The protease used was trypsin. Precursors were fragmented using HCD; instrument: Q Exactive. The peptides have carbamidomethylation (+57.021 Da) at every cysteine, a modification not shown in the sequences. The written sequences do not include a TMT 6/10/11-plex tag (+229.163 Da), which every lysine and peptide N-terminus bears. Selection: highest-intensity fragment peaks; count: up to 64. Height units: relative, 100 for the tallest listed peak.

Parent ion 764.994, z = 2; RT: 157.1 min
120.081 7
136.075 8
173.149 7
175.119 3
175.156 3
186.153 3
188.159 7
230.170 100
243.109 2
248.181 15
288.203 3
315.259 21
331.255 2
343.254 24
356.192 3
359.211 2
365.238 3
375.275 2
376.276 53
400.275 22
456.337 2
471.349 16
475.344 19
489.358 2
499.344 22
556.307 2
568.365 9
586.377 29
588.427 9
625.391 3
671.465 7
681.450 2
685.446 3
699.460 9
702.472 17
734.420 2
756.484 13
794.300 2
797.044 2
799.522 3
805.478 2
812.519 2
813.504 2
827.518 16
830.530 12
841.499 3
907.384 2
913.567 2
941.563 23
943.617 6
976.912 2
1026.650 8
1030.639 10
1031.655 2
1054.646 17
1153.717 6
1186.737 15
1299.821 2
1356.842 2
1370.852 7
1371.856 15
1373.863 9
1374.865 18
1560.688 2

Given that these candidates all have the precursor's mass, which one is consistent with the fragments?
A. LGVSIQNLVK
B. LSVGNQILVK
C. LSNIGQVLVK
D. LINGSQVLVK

A, peptide LGVSIQNLVK.

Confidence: 0.99
Peaks accounted for: cleaved tag (230.170), int(QN) (243.109), a1 (315.259), b1 (343.254), int(IQN) (356.192), y1 (376.276), b2 (400.275), a3 (471.349), y2 (475.344), b3 (499.344), b4-18 (568.365), b4 (586.377), y3 (588.427), a5 (671.465), b5-18 (681.450), y4-17 (685.446), b5 (699.460), y4 (702.472), prec-17^2 (756.484), a6 (799.522), y5-17 (813.504), b6 (827.518), y5 (830.530), a7 (913.567), b7 (941.563), y6 (943.617), a8 (1026.650), y7 (1030.639), b8 (1054.646), b9 (1153.717), y9 (1186.737)